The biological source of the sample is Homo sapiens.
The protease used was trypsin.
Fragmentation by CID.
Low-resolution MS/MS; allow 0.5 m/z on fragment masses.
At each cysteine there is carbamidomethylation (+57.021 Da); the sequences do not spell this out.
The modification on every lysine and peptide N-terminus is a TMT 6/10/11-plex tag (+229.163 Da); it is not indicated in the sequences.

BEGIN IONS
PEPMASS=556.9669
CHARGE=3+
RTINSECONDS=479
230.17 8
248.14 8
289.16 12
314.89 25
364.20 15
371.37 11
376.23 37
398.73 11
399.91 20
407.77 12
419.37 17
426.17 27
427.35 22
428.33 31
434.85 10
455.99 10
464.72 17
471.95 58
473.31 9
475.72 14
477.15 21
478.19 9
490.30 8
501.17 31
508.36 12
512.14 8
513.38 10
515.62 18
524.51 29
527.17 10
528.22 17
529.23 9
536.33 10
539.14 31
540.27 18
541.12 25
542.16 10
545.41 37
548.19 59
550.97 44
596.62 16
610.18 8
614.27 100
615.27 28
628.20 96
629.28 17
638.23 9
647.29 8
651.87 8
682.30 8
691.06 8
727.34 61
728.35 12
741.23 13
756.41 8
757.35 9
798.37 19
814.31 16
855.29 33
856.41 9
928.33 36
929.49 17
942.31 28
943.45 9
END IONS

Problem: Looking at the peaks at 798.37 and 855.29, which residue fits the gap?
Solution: They sit 56.92 apart, and that matches glycine (G) (residue mass 57.02).

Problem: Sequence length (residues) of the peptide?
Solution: Number of residues: 14.

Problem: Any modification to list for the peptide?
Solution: No, none.

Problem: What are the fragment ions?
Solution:
m/z 289.16: y2
m/z 399.91: y7++
m/z 426.17: y3
m/z 428.33: y8++
m/z 464.72: b8++
m/z 471.95: y9++
m/z 501.17: b3
m/z 512.14: b9-H2O++
m/z 528.22: y10++
m/z 541.12: y4
m/z 542.16: y4 13C
m/z 550.97: p-H2O+++
m/z 610.18: y5-H2O
m/z 614.27: b4
m/z 615.27: b4 13C
m/z 628.20: y5
m/z 629.28: y5 13C
m/z 691.06: b12++
m/z 727.34: b5
m/z 728.35: b5 13C
m/z 741.23: y6
m/z 798.37: y7
m/z 814.31: b6
m/z 855.29: y8
m/z 856.41: y8 13C
m/z 928.33: b8
m/z 929.49: b8 13C
m/z 942.31: y9
m/z 943.45: y9 13C

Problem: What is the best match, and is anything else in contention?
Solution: DGVLLSGGISDHNR (prob. 99%)